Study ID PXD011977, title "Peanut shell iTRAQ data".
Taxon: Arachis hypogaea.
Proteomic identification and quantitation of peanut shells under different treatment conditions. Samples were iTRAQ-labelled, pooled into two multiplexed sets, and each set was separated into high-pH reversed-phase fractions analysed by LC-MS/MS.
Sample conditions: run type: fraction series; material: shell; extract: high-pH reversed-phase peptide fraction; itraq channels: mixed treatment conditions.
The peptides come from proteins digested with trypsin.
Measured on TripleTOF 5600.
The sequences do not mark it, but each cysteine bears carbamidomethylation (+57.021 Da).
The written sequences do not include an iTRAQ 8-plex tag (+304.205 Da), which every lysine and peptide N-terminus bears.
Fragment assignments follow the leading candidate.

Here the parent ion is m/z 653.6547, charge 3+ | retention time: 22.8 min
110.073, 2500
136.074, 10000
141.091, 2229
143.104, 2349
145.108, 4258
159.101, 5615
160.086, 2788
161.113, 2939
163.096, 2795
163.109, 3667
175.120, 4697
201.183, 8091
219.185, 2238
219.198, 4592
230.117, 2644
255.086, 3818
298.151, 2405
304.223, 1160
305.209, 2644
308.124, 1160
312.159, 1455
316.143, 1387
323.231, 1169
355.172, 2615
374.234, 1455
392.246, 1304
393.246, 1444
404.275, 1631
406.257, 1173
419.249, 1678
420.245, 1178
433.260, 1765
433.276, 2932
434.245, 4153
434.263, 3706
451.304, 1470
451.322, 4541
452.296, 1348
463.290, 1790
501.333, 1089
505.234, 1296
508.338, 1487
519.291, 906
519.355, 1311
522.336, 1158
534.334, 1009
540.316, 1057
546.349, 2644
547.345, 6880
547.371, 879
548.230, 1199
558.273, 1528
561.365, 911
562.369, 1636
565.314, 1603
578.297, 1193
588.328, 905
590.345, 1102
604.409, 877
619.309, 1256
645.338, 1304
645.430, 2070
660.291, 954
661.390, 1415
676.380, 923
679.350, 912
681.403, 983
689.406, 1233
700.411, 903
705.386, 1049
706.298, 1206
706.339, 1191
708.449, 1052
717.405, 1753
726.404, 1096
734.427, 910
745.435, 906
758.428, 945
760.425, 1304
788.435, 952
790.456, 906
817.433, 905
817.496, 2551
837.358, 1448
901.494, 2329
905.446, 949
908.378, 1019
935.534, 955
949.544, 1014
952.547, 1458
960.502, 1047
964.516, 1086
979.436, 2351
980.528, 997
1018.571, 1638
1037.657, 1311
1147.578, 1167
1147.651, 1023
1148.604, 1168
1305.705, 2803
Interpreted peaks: 175.120 is y1+ +R | 548.230 is y4+ +EED | 706.298 is y6+ +SA | 908.378 is y8+ +AM | 433.276 is b1+ +Q | 546.349 is b2+ +L | 645.430 is b3+ +V | 980.528 is b6+ +DGY | 136.074 is Y immonium
Match: QLVDGYAAMSAEEDR
Estimated confidence: good, 90%
Modifications: only the fixed ones
Error: +3.3 ppm
Intensity explained: 14%
Organism: Arachis hypogaea
Precursor neutral mass: 1957.942 Da
Stretches of unproven order: D4-Y6, A8-M9, S10-A11, E12-D14